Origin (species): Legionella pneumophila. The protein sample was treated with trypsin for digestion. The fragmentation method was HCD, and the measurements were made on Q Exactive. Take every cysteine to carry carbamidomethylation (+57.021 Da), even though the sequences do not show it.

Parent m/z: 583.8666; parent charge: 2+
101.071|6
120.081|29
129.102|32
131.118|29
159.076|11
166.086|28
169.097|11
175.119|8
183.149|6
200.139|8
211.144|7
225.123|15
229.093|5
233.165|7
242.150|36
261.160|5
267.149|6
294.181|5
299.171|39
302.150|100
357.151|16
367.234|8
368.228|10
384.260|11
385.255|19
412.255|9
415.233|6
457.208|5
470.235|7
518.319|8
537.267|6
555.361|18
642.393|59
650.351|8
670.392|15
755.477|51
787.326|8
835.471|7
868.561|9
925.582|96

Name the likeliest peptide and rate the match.
1. LQGLISGIPIR, 0.99

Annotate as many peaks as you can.
175.119  y1
385.255  y3
555.361  y5
642.393  y6
755.477  y7
868.561  y8
925.582  y9
242.150  b2
299.171  b3
412.255  b4
368.228  y3-NH3
518.319  y10-H2O++
225.123  b2-NH3
384.260  a4
183.149  int. IP-CO
211.144  int. IP
101.071  Q immonium

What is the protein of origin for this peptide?
NAD(P) transhydrogenase subunit beta (JBJ86_10975, A0AAN5PHP3), residues 148 to 158 (not unique: other genes encoding it, 2).

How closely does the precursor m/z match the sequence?
m/z (calc) = 583.8664; error = +0.3 ppm.

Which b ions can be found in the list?
b2, b3 and b4.